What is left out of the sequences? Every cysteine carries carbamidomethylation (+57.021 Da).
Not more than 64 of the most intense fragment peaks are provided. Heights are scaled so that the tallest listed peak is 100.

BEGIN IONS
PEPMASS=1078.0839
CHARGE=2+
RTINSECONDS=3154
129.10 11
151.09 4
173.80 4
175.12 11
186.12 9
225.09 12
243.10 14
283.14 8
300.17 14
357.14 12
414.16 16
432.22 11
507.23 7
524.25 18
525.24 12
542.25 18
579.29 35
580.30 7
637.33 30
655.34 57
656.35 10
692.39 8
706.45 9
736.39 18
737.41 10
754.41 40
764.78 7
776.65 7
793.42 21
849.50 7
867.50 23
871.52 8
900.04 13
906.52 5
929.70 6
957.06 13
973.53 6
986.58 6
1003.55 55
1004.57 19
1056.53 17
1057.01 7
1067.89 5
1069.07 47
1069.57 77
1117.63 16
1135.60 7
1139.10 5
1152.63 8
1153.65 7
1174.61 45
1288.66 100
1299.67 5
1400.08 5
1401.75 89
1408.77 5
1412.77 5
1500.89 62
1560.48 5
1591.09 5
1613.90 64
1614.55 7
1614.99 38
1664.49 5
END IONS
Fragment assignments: 175.12 [y1]; 432.22 [y3]; 579.29 [y4]; 793.42 [y6]; 906.52 [y7]; 1003.55 [y8]; 1174.61 [y10]; 1288.66 [y11]; 1401.75 [y12]; 1613.90 [y14]; 243.10 [b2]; 357.14 [b3]; 414.16 [b4]; 542.25 [b5]; 655.34 [b6]; 754.41 [b7]; 867.50 [b8]; 225.09 [b2-H2O]; 524.25 [b5-H2O]; 525.24 [b5-NH3]; 637.33 [b6-H2O]; 736.39 [b7-H2O]; 1069.07 [precursor-H2O(2+)]; 1069.57 [precursor-NH3(2+)]; 186.12 [internal-GK]; 300.17 [internal-NGK]
Potential peptides:
- [+42.0106]-AENGKLVINGNPITIFQER | secure
Modifications: acetylation on the N-terminus | Molecular formula: C95H155N27O30 | Precursor error: +4.6 ppm | Share of listed intensity explained: 69% | Bonds covered: 14 of 18 | Observed mass: 2154.153 Da

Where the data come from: Origin (species): Homo sapiens. Proteins were subjected to digestion with trypsin. Tandem mass spectra were obtained by HCD.